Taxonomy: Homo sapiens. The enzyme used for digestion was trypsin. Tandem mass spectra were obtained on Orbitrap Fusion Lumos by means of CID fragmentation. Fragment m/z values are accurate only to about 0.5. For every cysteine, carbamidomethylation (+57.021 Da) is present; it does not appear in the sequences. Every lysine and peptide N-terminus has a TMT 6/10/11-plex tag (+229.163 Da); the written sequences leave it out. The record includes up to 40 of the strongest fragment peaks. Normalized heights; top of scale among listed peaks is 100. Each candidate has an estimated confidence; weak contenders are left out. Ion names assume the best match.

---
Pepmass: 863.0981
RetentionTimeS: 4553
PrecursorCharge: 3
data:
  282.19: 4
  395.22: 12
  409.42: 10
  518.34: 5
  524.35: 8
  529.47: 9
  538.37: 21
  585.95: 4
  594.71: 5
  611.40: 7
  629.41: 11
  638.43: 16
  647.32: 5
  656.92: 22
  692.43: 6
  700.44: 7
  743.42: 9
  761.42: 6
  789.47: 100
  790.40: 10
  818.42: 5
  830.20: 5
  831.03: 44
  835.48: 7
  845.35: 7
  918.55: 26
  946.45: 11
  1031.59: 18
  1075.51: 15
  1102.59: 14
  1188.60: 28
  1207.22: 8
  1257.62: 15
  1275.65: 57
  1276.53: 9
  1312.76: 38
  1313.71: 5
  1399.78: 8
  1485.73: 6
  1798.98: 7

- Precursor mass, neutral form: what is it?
  Applying (m/z − 1.00728) × 3 yields 2586.272 Da.

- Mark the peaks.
  409.42 → y3 +PHR
538.37 → y4 +E
692.43 → y6 +GP
789.47 → y7 +P
395.22 → y7 2+
918.55 → y8 +E
1031.59 → y9 +L
1102.59 → y10 +A
1312.76 → y12 +PI
656.92 → y12 2+
1399.78 → y13 +S
700.44 → y13 2+
518.34 → b2 +CQ
647.32 → b3 +E
761.42 → b4 +N
818.42 → b5 +G
946.45 → b6 +Q
1075.51 → b7 +E
1188.60 → b8 +L
1275.65 → b9 +S
638.43 → b9 2+
1485.73 → b11 +PI
835.48 → b13 2+ +AL
1798.98 → b14 +E
1207.22 → b20 2+
629.41 → b3-H2O
1257.62 → b9-H2O
743.42 → b4-H2O or b11 2+
790.40 → y7 iso1
1276.53 → b9 iso1
1313.71 → y12 iso1

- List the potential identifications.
  * CQENGQELSPIALEPGPEPHR - 99%

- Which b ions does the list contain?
  b2, b3, b4, b5, b6, b7, b8, b9, b11, b13, b14 and b20.